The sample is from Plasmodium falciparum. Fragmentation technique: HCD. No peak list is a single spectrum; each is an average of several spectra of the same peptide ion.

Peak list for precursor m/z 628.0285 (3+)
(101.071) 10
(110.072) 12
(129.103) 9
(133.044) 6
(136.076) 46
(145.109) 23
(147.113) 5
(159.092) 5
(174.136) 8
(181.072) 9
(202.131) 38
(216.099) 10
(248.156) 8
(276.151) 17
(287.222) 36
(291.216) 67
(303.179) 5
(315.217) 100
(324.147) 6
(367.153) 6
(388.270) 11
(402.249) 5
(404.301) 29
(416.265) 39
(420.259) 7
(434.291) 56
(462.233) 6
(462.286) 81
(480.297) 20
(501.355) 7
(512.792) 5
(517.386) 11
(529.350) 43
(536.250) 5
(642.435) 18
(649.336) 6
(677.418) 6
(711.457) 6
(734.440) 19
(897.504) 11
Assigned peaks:
101.071 → immonium Q
133.044 → immonium C(cam)
136.076 → immonium Y
145.109 → cleaved tag
291.216 → y(1)+
303.179 → b(2)+
388.270 → a(3)+
404.301 → y(2)+
416.265 → b(3)+
501.355 → a(4)+
517.386 → y(3)+
529.350 → b(4)+
642.435 → b(5)+
677.418 → y(4)+
711.457 → b(6)-H2O+
734.440 → y(5)+
897.504 → y(6)+
Interpretation: (+144.10)-ASLILSQQYGC(+57.02)LLK(+144.10)
Probability correct: 99%
Runners-up: n/a
Mods: an iTRAQ 4-plex tag on the N-terminus, carbamidomethylation on C11 and an iTRAQ 4-plex tag on K14 | Molecular formula: C79[13C]6H144N20[15N]2O23S | Intensity explained: 44% | Cleavages seen: 10 of 13